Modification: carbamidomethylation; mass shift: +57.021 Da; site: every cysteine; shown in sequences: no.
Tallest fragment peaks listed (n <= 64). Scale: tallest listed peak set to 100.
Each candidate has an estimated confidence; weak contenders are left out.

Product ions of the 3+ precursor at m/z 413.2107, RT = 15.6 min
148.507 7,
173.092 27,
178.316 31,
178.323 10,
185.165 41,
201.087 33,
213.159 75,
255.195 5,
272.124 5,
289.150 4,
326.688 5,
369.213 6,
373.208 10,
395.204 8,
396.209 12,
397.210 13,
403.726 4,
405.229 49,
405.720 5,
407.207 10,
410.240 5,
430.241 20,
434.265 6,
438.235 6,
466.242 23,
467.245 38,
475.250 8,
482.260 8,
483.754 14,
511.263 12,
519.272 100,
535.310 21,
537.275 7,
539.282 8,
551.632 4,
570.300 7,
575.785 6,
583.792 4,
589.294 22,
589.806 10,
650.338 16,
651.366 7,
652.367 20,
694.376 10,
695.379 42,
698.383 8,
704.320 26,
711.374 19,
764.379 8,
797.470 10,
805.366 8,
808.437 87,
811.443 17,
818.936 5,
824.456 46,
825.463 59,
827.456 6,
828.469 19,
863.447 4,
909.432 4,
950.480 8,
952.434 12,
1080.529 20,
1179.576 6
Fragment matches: y8²⁺ at 483.75, y9²⁺ at 519.27, y10²⁺ at 583.79, z3 at 434.27, z4 at 535.31, z5 at 650.34, z6 at 764.38, z7 at 863.45, z8 at 950.48, z9²⁺ at 511.26, z10²⁺ at 575.79, b2 at 201.09, b3 at 272.12, c3 at 289.15, c5 at 475.25, c6 at 589.29, c7 at 704.32, c8 at 805.37, c9 at 952.43, c10 at 1080.53, a2 at 173.09, precursor-H2O³⁺ at 407.21
Top hit: AEASVNDTFKR
Match confidence: confident, 99%
Mods: none | Chemical formula: C52H84N16O19 | Calculated monoisotopic mass: 1236.6099 Da | Error: +0.3 ppm | Bond coverage: 10 of 10 | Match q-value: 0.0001 | Stretches of unproven order: none

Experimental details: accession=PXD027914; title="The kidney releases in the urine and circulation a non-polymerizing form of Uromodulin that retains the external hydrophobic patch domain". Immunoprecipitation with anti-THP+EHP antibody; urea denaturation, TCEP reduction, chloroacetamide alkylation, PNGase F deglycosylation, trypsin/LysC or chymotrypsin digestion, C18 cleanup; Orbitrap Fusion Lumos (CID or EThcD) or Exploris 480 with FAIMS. Sample details: organism: Homo sapiens; method: Orbitrap Fusion Lumos, trypsin digest, EThcD. Enzyme: trypsin. Fragmentation type: EThcD.